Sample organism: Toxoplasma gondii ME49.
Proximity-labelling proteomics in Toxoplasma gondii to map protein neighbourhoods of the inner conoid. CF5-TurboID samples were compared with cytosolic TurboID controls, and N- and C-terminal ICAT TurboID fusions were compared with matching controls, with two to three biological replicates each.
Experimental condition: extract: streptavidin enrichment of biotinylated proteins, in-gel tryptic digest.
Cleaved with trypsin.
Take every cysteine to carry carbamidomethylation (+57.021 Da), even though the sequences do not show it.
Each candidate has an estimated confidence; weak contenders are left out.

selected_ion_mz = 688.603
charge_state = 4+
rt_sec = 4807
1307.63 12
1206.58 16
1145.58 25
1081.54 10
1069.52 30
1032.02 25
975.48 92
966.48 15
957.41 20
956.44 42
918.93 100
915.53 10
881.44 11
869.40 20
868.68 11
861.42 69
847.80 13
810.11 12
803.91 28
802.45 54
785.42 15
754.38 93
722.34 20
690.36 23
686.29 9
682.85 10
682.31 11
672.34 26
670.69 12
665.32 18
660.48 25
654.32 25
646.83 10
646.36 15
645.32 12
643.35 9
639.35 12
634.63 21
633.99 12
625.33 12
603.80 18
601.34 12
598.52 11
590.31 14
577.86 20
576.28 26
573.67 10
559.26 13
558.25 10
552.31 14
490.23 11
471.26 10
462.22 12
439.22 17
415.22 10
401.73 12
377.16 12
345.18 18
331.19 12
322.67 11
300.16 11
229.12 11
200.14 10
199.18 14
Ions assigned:
- b2, 200.14
- LD internal, 229.12
- b7 2+, 401.73
- DVSL internal, 415.22
- y3, 439.22
- DFNI internal, 490.23
- b5, 576.28
- y10 2+, 603.80
- y11 2+, 654.32
- y5, 665.32
- b6-NH3, 672.34
- y6, 722.34
- y13 2+, 754.38
- b7-NH3, 785.42
- b7, 802.45
- y14 2+, 803.91
- y15 2+, 861.42
- y7, 869.40
- b8, 915.53
- y16 2+, 918.93
- y8, 956.44
- y17-H2O 2+, 966.48
- y17 2+, 975.48
- y18 2+, 1032.02
- y9, 1069.52
- b10, 1145.58
- y10, 1206.58
- y11, 1307.63
Sequences that fit:
#1 AKDFNILLDDVSLTHLSFGPEYEK, 99%
Mods: none
Backbone bonds with an ion: 16 of 23
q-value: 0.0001
Species: Toxoplasma gondii
Observed mass: 2750.383 Da